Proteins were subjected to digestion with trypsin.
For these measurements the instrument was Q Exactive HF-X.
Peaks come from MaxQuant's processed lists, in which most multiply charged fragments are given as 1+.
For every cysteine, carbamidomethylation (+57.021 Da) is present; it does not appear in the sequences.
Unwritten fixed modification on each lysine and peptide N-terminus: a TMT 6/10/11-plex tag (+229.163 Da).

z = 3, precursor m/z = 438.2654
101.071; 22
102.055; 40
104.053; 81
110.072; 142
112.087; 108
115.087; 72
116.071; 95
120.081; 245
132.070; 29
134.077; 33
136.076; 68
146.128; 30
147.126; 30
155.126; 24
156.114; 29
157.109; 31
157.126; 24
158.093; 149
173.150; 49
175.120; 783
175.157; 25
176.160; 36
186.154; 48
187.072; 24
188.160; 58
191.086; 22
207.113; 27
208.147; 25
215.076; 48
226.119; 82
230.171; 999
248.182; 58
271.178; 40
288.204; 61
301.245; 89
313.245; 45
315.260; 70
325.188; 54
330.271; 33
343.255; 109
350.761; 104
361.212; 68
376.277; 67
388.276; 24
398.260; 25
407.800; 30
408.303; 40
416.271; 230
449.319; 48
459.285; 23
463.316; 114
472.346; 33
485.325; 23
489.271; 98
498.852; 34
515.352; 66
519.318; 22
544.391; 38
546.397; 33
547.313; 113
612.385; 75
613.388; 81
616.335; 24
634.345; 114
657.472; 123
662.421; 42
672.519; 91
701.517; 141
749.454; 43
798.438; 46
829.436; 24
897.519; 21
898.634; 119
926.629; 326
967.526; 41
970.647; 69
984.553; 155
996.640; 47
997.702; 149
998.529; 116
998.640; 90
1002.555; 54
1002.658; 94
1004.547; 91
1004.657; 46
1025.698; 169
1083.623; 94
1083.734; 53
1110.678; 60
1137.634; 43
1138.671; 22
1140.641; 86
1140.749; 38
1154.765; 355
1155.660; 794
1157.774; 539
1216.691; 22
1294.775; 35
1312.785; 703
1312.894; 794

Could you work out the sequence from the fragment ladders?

Precursor m/z 438.2654, charge 3+, neutral mass 1311.774 Da.

In the y series, reading runs from the C-terminus and begins at water plus a proton (19.018):
y1 175.120: +156.102 = R
y? 897.519: +722.399 = residues not identified by this step
y? 984.553: +87.034 = S
Taking the last y ion from MH+ leaves 328.23 = V with the terminal +229.16

The b series goes from the N-terminus, and its starting value is a proton (1.007):
b2 416.271: +415.264 = a gap consistent with S + V, after taking off the terminal +229.16
b3 547.313: +131.042 = M
b4 634.345: +87.032 = S
b6 1138.671: +504.326 = a gap consistent with F + K(+229.16)
Difference between MH+ less water and the last b ion: 156.10 = R

Sequence with mass gaps: VSMS<504.326>R.

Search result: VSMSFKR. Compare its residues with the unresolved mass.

504.326 = FK(tmt) (calculated 504.326)
The peptide's calculated mass is 1311.774 Da.

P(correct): 98%
Fragment ions:
230.171 cleaved tag
175.120 y1
1312.785 precursor
120.081 imm F
416.271 b2
984.553 y6
158.093 y1-NH3
634.345 b4
547.313 b3
112.087 imm R-NH3
301.245 a1
104.053 imm M
515.352 y2-NH3
1110.678 a6
749.454 y4-NH3
662.421 y3-NH3
967.526 y6-NH3
157.109 y1-H2O
398.260 b2-H2O
388.276 a2
616.335 b4-H2O
1138.671 b6
519.318 a3
897.519 y5